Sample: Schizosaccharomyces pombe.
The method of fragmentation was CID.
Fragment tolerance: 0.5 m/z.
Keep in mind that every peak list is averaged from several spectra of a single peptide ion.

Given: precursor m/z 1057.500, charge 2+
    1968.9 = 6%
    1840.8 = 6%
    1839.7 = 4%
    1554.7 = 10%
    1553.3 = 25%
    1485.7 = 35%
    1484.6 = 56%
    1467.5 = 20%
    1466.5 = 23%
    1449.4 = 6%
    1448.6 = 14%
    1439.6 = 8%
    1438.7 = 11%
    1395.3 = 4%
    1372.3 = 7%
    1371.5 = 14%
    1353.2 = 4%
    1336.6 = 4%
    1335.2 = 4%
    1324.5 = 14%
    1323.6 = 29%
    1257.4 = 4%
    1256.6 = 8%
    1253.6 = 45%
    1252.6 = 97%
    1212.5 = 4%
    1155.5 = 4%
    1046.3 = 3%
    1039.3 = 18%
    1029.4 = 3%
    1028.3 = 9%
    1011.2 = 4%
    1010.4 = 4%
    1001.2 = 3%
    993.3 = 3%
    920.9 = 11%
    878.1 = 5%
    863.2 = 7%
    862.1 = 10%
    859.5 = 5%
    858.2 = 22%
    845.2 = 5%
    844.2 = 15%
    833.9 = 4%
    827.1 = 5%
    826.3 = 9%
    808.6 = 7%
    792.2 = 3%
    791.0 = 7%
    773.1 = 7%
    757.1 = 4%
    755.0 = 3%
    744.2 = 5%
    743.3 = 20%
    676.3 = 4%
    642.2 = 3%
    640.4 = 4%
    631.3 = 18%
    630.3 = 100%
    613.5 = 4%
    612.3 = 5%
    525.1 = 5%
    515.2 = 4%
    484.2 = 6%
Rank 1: SWSSIDDAPSPLDIPEEQK (prob. 99%)
Modified residues: none; Chemical formula: C92H140N22O35; Protein match: Probable importin c550.11 (SPCC550.11, O59809); Residues: 66-84; Species: Schizosaccharomyces pombe; Residues the ladder does not order: S1-W2, I5-D6, P11-L12, P15-E17, Q18-K19
Fragment ions: 515.2 y4-H2O, 612.3 y5-H2O, 630.3 y5, 631.3 y5 isotope, 676.3 b6, 743.3 y6, 744.2 y6 isotope, 773.1 b7-H2O, 833.9 y15++, 844.2 b8-H2O, 845.2 b8-H2O isotope, 858.2 y7, 862.1 b8, 920.9 y17++, 1028.3 b10-H2O, 1029.4 b10-H2O isotope, 1046.3 b10, 1155.5 y10, 1252.6 y11, 1253.6 y11 isotope, 1256.6 b12, 1257.4 b12 isotope, 1323.6 y12, 1324.5 y12 isotope, 1371.5 b13, 1372.3 b13 isotope, 1438.7 y13, 1439.6 y13 isotope, 1466.5 b14-H2O, 1467.5 b14-H2O isotope, 1484.6 b14, 1485.7 b14 isotope, 1839.7 b17, 1840.8 y17